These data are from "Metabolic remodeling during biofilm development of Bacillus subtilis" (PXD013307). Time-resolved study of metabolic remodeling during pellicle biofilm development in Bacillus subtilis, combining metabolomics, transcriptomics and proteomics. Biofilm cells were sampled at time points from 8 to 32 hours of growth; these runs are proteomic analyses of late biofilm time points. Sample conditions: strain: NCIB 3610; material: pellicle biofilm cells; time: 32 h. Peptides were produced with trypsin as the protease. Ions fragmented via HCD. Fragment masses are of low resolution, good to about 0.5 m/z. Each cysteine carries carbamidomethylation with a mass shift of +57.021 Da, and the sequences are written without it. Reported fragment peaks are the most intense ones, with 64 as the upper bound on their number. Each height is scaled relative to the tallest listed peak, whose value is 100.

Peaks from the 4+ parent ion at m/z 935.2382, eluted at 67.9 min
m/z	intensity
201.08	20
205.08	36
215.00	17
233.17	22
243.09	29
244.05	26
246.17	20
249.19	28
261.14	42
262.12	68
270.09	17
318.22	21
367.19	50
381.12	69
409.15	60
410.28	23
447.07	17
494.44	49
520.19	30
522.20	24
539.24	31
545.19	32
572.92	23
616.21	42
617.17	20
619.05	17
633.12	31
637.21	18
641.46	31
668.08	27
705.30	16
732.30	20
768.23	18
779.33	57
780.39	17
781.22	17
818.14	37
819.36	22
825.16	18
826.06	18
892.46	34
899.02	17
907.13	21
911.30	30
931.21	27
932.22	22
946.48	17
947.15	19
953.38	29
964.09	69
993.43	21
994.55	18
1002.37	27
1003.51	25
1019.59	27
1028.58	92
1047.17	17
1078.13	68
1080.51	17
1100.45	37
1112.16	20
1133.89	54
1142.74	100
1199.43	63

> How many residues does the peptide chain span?
34 residues long.

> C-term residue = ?
Lysine [K].

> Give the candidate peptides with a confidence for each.
IYDQLNAIAPTVFAESLAGNWKDNLTLYANAVNK
Assignment confidence: near certain
Could also be: none

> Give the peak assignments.
243.09 -> y2-H2O; 249.19 -> a2; 261.14 -> y2; 520.19 -> b4; 545.19 -> y5; 616.21 -> y6; 617.17 -> y6 isotope; 633.12 -> b5; 732.30 -> y13^2+; 779.33 -> y7; 780.39 -> y7 isotope; 818.14 -> b7; 892.46 -> y8; 946.48 -> y17^2+; 993.43 -> y9; 1002.37 -> b9

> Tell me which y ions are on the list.
y2, y5, y6, y7, y8, y9, y13 and y17.

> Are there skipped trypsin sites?
The chain stayed uncut after K22, which makes 1.